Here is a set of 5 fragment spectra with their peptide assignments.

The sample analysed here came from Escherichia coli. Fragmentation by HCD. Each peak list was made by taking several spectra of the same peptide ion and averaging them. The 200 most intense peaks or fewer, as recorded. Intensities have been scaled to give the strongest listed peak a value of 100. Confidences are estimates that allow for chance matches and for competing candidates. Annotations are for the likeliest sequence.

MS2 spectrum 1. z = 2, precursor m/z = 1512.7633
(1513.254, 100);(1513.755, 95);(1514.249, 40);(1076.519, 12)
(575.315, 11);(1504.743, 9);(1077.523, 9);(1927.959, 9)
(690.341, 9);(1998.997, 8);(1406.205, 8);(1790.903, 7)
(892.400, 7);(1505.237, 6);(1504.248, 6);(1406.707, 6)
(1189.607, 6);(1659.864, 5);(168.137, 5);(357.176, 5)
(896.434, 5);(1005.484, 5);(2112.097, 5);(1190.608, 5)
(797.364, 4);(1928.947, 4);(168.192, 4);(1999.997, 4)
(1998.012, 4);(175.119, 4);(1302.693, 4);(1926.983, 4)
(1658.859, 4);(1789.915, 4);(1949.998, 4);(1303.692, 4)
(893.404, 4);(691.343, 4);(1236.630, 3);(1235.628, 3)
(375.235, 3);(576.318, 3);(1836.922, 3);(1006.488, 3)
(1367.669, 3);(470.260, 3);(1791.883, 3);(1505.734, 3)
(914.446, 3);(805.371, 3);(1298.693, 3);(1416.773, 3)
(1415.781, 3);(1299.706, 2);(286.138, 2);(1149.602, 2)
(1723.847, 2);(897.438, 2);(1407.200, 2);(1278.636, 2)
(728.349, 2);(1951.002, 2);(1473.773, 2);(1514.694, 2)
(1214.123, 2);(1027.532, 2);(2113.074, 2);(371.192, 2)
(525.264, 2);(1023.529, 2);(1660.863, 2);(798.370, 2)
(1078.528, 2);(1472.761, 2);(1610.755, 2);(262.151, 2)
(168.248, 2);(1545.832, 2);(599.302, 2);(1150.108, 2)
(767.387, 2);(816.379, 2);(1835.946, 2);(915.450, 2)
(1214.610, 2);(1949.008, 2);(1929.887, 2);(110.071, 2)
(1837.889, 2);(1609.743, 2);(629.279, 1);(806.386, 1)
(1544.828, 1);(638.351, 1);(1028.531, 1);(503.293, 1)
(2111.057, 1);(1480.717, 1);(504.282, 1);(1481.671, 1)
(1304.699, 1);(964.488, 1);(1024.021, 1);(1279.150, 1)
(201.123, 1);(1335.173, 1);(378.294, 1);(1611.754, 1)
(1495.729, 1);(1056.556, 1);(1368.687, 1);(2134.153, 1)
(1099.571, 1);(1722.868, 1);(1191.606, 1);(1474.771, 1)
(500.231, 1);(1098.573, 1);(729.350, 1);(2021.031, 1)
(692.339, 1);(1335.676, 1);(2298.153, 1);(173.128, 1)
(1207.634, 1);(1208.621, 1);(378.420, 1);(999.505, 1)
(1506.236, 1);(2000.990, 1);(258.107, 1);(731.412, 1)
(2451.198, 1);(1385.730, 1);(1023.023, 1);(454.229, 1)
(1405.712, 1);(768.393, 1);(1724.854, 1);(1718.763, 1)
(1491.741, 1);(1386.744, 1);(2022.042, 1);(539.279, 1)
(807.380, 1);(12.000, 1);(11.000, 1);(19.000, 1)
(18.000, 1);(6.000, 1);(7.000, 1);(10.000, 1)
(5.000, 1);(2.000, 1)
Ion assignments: 175.119 y1 +R; 262.151 y2 +S; 375.235 y3 +L; 504.282 y4 +E; 575.315 y5 +A; 690.341 y6 +D; 805.371 y7 +D; 892.400 y8 +S; 1005.484 y9 +L; 1076.519 y10 +A; 1189.607 y11 +I; 1302.693 y12 +L; 1415.781 y13 +L; 1544.828 y14 +E; 1658.859 y15 +N; 1789.915 y16 +M; 1926.983 y17 +H; 1998.012 y18 +A; 999.505 y18^2; 2111.057 y19 +I; 1405.712 y26^2; 286.138 b3 +VDA; 357.176 b4 +A; 470.260 b5 +I; 599.302 b6 +E; 728.349 b7 +E; 914.446 b9 +SV; 1027.532 b10 +I; 1098.573 b11 +A; 1235.628 b12 +H; 1480.717 b14 +MN; 1609.743 b15 +E; 1835.946 b17 +LL; 1949.008 b18 +I; 797.364 b8-18; 896.434 b9-18; 1207.634 a12; 1504.248 prec-17^2; 173.128 int(LS-28); 201.123 int(LS); 258.107 int(DAA); 371.192 int(DAAI); 110.071 immonium H; 576.318 y5 13C; 691.343 y6 13C; 692.339 y6 13C2; 729.350 b7 13C; 798.370 b8-18 13C; 806.386 y7 13C; 807.380 y7 13C2; 893.404 y8 13C; 897.438 b9-18 13C; 915.450 b9 13C; 1006.488 y9 13C; 1028.531 b10 13C; 1077.523 y10 13C; 1078.528 y10 13C2; 1099.571 b11 13C; 1190.608 y11 13C; 1191.606 y11 13C2; 1208.621 a12 13C; 1236.630 b12 13C; 1303.692 y12 13C; 1304.699 y12 13C2; 1416.773 y13 13C; 1504.743 prec-17^2 13C; 1505.237 prec-17^2 13C2; 1505.734 prec-17^2 13C3; 1545.832 y14 13C; 1610.755 b15 13C; 1611.754 b15 13C2; 1659.864 y15 13C; 1660.863 y15 13C2; 1790.903 y16 13C; 1791.883 y16 13C2; 1836.922 b17 13C; 1927.959 y17 13C; 1928.947 y17 13C2; 1949.998 b18 13C; 1951.002 b18 13C2; 1998.997 y18 13C; 1999.997 y18 13C2; 2000.990 y18 13C3
Putative peptide: VDAAIEESVIAHMNELLIALSDDAELSR
Conf.: very strong
Species: Escherichia coli

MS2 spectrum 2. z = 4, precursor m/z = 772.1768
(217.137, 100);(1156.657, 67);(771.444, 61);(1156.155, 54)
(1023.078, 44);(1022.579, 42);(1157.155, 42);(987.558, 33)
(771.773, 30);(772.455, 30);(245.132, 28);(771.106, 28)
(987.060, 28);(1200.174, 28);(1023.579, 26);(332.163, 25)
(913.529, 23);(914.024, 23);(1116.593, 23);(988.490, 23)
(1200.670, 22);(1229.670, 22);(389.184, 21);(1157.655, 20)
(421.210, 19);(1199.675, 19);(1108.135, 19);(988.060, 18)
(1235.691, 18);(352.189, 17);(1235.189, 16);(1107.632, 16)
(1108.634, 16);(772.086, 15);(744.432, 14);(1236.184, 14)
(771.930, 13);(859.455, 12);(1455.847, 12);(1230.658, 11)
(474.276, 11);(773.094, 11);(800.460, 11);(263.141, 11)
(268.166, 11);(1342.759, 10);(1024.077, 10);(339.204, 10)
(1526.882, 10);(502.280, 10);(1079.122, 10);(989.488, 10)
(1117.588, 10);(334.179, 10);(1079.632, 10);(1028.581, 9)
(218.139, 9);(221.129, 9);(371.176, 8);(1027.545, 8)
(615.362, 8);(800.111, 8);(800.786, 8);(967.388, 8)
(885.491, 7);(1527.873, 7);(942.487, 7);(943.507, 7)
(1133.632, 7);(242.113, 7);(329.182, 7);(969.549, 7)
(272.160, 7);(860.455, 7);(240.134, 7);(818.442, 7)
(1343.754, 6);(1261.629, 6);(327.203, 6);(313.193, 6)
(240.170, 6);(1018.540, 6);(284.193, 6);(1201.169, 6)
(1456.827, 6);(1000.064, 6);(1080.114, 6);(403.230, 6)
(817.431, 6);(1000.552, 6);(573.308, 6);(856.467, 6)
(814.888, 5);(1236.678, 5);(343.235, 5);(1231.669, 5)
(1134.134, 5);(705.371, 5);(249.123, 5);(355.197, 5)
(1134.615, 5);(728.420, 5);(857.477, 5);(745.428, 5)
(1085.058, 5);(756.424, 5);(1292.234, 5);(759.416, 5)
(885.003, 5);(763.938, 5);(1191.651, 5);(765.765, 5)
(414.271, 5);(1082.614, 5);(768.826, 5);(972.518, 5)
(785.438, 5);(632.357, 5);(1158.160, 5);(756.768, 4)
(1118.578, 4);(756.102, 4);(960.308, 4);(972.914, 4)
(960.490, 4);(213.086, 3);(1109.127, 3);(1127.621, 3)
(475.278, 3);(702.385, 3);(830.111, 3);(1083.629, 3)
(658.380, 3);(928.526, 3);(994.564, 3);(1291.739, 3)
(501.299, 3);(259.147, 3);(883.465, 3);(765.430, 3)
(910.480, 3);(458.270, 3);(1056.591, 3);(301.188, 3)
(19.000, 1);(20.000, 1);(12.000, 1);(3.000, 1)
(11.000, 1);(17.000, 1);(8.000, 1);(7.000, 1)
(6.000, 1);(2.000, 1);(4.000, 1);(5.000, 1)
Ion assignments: 403.230 y3 +IDR; 744.432 y6 +EIV; 859.455 y7 +D; 988.490 y8 +E; 1116.593 y9 +K; 1229.670 y10 +L; 1342.759 y11 +L; 1455.847 y12 +L; 728.420 y12^2; 1526.882 y13 +A; 763.938 y13^2; 245.132 b2 +MI; 332.163 b3 +S; 389.184 b4 +G; 502.280 b5 +I; 615.362 b6 +L; 943.507 b10; 1056.591 b11 +I; 1127.621 b12 +A; 1191.651 y21-18^2; 371.176 b4-18; 217.137 a2; 474.276 a5; 1028.581 a11; 272.160 int(LAS); 284.193 int(GIL); 355.197 int(P[+15.9949]GIA); 218.139 a2 13C; 475.278 a5 13C; 745.428 y6 13C; 860.455 y7 13C; 989.488 y8 13C; 1117.588 y9 13C; 1118.578 y9 13C2; 1230.658 y10 13C; 1231.669 y10 13C2; 1343.754 y11 13C; 1456.827 y12 13C; 1527.873 y13 13C
Putative peptide: MISGILASP[+15.9949]GIAFGK[+100.0160]ALLLKEDEIVIDR
Conf.: strong
Competing matches: M[+15.9949]ISGILASPGIAFGK[+100.0160]ALLLKEDEIVIDR (very weak)
Localization is not certain.
Species: Escherichia coli

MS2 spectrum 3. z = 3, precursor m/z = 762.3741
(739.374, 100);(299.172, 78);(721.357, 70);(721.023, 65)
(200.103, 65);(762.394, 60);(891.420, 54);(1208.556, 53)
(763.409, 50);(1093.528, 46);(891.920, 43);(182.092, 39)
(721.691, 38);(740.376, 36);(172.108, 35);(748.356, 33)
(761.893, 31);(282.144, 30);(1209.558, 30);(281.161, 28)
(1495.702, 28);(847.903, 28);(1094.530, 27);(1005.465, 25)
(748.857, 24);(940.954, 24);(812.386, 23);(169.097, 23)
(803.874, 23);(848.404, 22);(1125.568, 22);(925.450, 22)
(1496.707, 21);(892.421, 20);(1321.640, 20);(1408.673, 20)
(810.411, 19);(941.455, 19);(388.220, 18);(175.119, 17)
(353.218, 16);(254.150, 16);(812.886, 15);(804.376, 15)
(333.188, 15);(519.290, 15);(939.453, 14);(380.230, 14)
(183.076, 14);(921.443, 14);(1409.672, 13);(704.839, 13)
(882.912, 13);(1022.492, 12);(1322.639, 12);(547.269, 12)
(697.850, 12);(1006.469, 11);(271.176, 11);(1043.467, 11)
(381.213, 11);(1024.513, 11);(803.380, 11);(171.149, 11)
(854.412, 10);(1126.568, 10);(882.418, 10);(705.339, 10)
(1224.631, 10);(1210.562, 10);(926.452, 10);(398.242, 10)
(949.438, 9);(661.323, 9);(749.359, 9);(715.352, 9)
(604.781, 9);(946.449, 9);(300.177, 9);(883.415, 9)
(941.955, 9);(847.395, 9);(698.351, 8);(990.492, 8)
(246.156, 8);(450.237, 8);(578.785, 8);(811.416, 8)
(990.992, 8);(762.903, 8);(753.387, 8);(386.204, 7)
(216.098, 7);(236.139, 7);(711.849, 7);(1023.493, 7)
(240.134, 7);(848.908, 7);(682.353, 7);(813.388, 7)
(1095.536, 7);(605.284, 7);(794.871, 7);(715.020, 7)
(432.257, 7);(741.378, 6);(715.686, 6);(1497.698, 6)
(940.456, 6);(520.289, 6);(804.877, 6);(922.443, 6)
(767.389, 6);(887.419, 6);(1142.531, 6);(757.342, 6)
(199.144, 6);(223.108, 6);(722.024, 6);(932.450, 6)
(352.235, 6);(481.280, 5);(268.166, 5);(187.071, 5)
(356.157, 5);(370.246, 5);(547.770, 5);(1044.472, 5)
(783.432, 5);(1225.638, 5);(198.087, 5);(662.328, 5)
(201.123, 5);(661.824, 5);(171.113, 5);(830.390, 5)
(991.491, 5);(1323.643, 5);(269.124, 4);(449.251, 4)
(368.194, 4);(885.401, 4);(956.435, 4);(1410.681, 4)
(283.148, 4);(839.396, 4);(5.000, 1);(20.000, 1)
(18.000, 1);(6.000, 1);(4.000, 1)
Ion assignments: 175.119 y1 +R; 333.188 y3 +GT; 432.257 y4 +V; 519.290 y5 +S; 682.353 y6 +Y; 739.374 y7 +G; 810.411 y8 +A; 939.453 y9 +E; 200.103 b2 +QA; 299.172 b3 +V; 398.242 b4 +V; 921.443 y9-18; 1022.492 y10-64; 182.092 b2-18; 183.076 b2-17; 281.161 b3-18; 282.144 b3-17; 380.230 b4-18; 381.213 b4-17; 753.387 b8-18; 172.108 a2; 271.176 a3; 370.246 a4; 386.204 int(VSAQ); 283.148 b3-17 13C; 300.177 b3 13C; 520.289 y5 13C; 740.376 y7 13C; 741.378 y7 13C2; 811.416 y8 13C; 922.443 y9-18 13C; 940.456 y9 13C; 1023.493 y10-64 13C
Putative peptide: QAVVSAQSSLDA[+42.0470]M[+15.9949]EAGYSVGTR
Conf.: very strong
Species: Escherichia coli

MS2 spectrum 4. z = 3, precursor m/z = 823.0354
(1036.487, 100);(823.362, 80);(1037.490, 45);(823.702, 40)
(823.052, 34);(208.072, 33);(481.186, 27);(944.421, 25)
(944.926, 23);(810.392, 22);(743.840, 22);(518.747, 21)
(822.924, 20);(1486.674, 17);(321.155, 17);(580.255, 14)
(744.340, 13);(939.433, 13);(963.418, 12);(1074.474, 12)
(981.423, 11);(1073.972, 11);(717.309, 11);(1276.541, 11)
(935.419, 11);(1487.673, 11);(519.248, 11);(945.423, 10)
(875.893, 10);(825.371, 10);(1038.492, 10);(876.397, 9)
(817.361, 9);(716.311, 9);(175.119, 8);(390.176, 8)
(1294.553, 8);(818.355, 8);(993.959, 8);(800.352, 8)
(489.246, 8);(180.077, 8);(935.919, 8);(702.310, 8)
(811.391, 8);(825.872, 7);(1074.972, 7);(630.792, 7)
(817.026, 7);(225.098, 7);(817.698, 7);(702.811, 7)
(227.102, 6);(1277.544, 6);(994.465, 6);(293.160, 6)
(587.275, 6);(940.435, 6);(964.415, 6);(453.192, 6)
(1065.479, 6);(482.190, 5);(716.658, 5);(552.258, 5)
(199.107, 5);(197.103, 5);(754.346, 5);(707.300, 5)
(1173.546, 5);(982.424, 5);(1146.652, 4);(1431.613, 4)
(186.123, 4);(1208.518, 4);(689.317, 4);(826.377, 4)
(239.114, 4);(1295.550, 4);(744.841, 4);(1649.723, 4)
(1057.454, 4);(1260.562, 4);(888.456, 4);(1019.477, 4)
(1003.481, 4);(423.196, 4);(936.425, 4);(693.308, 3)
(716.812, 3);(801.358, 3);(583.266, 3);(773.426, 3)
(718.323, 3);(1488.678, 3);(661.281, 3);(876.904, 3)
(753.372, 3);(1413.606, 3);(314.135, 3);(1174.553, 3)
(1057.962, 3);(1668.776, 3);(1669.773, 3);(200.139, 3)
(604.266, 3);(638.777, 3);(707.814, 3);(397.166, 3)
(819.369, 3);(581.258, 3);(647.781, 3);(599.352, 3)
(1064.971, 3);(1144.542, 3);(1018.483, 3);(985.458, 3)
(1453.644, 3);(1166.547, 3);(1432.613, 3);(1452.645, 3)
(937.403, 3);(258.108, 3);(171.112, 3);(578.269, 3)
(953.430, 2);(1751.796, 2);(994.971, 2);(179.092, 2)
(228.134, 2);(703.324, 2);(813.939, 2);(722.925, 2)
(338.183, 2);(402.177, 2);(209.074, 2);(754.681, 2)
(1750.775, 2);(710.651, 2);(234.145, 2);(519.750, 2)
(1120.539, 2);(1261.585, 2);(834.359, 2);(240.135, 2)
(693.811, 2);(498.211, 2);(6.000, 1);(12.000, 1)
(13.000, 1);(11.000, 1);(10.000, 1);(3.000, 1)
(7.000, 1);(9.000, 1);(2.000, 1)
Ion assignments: 175.119 y1 +R; 583.266 y4 +C[+57.0215]TF; 753.372 y6 +GL; 810.392 y7 +G; 939.433 y8 +E; 1036.487 y9 +P; 518.747 y9^2; 1173.546 y10 +H; 587.275 y10^2; 630.792 y11^2 +S; 1486.674 y13 +PE; 743.840 y13^2; 1649.723 y14 +Y; 825.371 y14^2; 1750.775 y15 +T; 875.893 y15^2; 944.421 y16^2 +H; 993.959 y17^2 +V; 710.651 y18^3 +C[+39.9949]; 225.098 b2 +SH; 338.183 b3 +I; 481.186 b4 +C[+39.9949]; 580.255 b5 +V; 717.309 b6 +H; 981.423 b8 +TY; 604.266 b10^2 +PE; 1294.553 b11 +S; 647.781 b11^2; 1431.613 b12 +H; 716.311 b12^2; 1018.483 y9-18; 578.269 y10-18^2; 935.419 y16-18^2; 800.352 b7-18; 963.418 b8-18; 1276.541 b11-18; 638.777 b11-18^2; 1413.606 b12-18; 707.300 b12-18^2; 197.103 a2; 453.192 a4; 552.258 a5; 689.317 a6; 953.430 a8; 817.026 prec-18^3; 171.112 int(GL); 199.107 int(PE-28); 227.102 int(PE); 228.134 int(GGL); 239.114 int(HT); 314.135 int(PES); 402.177 int(HTY); 482.190 b4 13C; 519.248 y9^2 13C; 519.750 y9^2 13C2; 581.258 b5 13C; 707.814 b12-18^2 13C; 716.812 b12^2 13C; 718.323 b6 13C; 744.340 y13^2 13C; 744.841 y13^2 13C2; 801.358 b7-18 13C; 811.391 y7 13C; 817.361 prec-18^3 13C; 817.698 prec-18^3 13C2; 825.872 y14^2 13C; 826.377 y14^2 13C2; 876.397 y15^2 13C; 876.904 y15^2 13C2; 935.919 y16-18^2 13C; 936.425 y16-18^2 13C2; 940.435 y8 13C; 944.926 y16^2 13C; 945.423 y16^2 13C2; 964.415 b8-18 13C; 982.424 b8 13C; 994.465 y17^2 13C; 994.971 y17^2 13C2; 1037.490 y9 13C; 1038.492 y9 13C2; 1174.553 y10 13C; 1277.544 b11-18 13C; 1295.550 b11 13C; 1432.613 b12 13C; 1487.673 y13 13C; 1488.678 y13 13C2; 1751.796 y15 13C
Putative peptide: SHIC[+39.9949]VHTYPESHPEGGLC[+57.0215]TFR
Conf.: very strong
Species: Escherichia coli

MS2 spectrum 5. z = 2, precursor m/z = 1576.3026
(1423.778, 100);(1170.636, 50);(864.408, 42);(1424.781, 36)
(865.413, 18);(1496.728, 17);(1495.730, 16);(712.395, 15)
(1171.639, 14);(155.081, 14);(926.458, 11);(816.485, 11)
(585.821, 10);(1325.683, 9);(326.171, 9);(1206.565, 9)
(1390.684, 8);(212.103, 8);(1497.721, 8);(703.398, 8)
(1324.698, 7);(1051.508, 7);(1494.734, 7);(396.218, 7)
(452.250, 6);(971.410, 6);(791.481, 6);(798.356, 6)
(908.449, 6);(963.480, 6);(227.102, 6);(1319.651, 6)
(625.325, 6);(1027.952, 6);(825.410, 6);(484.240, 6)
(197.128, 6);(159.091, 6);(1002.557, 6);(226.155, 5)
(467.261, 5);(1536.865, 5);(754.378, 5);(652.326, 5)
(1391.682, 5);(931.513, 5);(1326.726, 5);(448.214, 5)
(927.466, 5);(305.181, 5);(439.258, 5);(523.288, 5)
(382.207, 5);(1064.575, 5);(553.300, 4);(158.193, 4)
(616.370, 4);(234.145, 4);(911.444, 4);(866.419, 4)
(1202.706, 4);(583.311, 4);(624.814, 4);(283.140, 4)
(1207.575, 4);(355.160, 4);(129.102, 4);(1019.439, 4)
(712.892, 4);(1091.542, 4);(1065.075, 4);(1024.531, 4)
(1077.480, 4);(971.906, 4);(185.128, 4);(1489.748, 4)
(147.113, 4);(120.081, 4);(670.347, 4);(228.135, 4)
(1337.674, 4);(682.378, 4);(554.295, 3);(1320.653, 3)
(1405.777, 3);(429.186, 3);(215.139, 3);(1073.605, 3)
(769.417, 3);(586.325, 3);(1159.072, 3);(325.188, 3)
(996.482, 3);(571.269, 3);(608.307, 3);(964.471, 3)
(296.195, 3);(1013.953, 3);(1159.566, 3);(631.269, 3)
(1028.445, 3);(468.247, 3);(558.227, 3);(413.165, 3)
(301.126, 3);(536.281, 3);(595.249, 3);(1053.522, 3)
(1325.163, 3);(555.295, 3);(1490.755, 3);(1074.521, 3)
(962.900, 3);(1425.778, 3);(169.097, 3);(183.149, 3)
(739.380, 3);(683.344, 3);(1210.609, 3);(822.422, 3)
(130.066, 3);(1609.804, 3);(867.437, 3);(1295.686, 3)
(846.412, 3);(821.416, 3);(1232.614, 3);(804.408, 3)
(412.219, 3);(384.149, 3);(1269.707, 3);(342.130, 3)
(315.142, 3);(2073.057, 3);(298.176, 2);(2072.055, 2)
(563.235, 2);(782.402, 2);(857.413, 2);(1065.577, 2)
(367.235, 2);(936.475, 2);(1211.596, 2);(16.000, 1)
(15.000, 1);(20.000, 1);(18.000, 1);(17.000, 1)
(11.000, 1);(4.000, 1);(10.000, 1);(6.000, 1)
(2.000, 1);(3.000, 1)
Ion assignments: 147.113 y1 +K; 616.370 y6; 703.398 y7 +S; 816.485 y8 +L; 931.513 y9 +D; 1002.557 y10 +A; 1170.636 y12 +PA; 1269.707 y13 +V; 1326.726 y14 +G; 1423.778 y15 +P; 712.395 y15^2; 1536.865 y16 +I; 315.142 b2 +WQ; 129.102 y1-18; 1405.777 y15-18; 325.188 int(GVPA); 355.160 int(PAAD); 367.235 int(IPGV); 468.247 int(PAADL); 159.091 immonium W; 712.892 y15^2 13C; 1171.639 y12 13C; 1424.781 y15 13C; 1425.778 y15 13C2
Putative peptide: WQEEQEGAC[+57.0215]LVITAIPGVPAADLSGADLLK
Conf.: strong